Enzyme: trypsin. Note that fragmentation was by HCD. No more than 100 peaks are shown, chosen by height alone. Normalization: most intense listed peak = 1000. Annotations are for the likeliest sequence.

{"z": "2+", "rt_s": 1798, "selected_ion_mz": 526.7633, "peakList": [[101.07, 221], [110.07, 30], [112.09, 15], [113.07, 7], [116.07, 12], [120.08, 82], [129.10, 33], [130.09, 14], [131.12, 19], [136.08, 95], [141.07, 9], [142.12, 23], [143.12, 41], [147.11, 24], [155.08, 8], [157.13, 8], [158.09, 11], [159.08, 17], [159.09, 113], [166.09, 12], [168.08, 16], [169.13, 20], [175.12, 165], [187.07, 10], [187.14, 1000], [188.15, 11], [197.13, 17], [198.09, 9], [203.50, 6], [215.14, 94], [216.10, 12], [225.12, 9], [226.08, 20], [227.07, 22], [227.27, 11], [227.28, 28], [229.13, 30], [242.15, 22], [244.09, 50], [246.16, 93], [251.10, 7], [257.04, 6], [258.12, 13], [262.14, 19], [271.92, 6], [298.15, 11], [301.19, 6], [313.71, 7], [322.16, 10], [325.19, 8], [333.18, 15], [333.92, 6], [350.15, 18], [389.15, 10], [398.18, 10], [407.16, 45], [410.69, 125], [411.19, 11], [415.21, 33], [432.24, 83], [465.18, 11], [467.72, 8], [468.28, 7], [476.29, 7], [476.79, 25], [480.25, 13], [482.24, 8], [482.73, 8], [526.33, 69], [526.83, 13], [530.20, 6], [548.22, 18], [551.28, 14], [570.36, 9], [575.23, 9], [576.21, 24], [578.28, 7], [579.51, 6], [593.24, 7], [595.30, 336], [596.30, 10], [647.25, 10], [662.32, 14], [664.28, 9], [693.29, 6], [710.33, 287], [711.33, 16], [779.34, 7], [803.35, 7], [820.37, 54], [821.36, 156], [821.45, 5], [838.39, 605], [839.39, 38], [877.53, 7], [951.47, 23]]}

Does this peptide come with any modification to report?
No modifications to list.

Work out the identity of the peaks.
imm(Q)	101.07
imm(R-NH3)	112.09
imm(Y)	136.08
y1-NH3	158.09
imm(W)	159.09
y1	175.12
a2	187.14
a2 M+1	188.15
b2-H2O	197.13
b2	215.14
internal QD-CO	216.10
y2-NH3	229.13
internal LQ	242.15
internal QD	244.09
y2	246.16
internal WA	258.12
y4²⁺	298.15
internal YW-CO	322.16
b3-H2O	325.19
internal YW	350.15
internal QDY	407.16
y6-H2O²⁺	410.69
y6-NH3²⁺	411.19
y3-NH3	415.21
y3	432.24
internal DYW	465.18
y7-NH3²⁺	467.72
y4-NH3	578.28
internal QDYW	593.24
y4	595.30
y4 M+1	596.30
y5	710.33
y5 M+1	711.33
y6-H2O	820.37
y6-NH3	821.36
y6	838.39
y6 M+1	839.39
y7	951.47

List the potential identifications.
TLQDYWAR
ID confidence: 0.99
Runners-up: nothing close

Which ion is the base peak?
The ion observed at m/z 187.14 is a2. It represents the first 2 residues (TL), charge 1+, minus CO.

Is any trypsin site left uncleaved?
The peptide contains none.